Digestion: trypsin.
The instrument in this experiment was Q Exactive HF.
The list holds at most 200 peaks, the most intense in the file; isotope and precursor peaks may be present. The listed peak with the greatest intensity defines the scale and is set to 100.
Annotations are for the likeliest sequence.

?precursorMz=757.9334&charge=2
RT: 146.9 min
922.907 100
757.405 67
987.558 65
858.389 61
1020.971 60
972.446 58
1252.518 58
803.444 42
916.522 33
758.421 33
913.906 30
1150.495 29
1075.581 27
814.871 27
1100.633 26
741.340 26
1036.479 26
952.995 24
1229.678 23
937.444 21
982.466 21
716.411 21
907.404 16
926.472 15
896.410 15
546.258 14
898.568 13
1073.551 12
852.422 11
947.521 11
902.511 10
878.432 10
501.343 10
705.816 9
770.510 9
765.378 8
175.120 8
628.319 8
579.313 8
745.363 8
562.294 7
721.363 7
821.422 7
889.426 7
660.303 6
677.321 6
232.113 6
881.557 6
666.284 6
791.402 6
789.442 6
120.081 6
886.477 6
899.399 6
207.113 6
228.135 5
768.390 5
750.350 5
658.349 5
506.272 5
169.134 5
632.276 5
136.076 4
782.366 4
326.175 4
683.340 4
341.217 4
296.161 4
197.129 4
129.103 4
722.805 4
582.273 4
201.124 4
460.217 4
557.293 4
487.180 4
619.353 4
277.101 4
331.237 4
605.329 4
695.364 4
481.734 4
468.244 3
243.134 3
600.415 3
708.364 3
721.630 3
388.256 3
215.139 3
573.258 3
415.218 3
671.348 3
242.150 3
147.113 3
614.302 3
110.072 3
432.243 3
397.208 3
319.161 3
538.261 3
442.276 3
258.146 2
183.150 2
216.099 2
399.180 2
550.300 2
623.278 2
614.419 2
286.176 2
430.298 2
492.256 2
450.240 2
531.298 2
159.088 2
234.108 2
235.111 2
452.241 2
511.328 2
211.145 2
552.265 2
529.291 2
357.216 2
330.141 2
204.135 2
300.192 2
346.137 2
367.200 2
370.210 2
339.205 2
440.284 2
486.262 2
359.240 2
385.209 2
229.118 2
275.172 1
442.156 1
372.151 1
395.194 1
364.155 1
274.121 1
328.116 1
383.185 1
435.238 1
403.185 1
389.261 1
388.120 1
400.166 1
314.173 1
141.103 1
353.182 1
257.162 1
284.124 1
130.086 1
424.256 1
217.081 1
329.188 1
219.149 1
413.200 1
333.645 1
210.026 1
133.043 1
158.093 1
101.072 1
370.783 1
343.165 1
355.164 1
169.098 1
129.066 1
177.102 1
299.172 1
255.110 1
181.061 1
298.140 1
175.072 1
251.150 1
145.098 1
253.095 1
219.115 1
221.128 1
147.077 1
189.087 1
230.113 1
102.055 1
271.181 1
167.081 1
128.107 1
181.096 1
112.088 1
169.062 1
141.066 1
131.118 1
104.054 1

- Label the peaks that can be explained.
  Imm-Q 101.072
Imm-E 102.055
Imm-R-NH3 112.088
a2 145.098
y1-NH3 158.093
y1 175.120
y2-NH3 271.181
b3 286.176
y3 359.240
b4-H2O 397.208
b4 415.218
y7 716.411
y8 803.444
y9 916.522
y10 987.558
y11 1100.633
y12 1229.678

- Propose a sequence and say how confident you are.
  {"TAIEIALSGTQAAIR": "almost certain, 98%"}

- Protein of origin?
  pyridoxal kinase (BN1205_053900, B9QHK1, Toxoplasma gondii), residues 555 to 569.